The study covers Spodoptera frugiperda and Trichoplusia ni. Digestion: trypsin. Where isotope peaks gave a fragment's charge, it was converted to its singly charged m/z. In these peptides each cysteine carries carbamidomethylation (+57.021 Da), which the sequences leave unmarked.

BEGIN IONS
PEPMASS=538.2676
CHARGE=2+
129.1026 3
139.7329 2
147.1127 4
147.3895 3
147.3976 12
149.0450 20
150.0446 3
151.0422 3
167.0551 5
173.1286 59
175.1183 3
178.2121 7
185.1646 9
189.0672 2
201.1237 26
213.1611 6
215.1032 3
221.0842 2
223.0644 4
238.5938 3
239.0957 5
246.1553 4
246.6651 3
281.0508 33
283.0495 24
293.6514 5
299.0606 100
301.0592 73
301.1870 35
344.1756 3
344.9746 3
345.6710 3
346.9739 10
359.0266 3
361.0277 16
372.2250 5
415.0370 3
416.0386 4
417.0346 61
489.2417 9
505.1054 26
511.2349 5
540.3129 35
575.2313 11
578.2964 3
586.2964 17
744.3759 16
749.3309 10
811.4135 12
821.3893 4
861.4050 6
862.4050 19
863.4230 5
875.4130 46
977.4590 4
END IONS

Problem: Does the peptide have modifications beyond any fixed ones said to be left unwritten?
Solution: Yes, the peptide is modified: oxidation on M5.

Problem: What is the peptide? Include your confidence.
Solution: TVMGM[+15.9949]PAAPGK
Posterior probability: 99%

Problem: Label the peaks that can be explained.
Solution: y1 147.11, y3 301.19, y4 372.23, y6 540.31, y7 2+ 344.18, y8 744.38, y9 875.41, b2 201.12, y1-H2O 129.10, y9-CH4SO 811.41, a2 173.13

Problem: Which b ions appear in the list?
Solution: b2.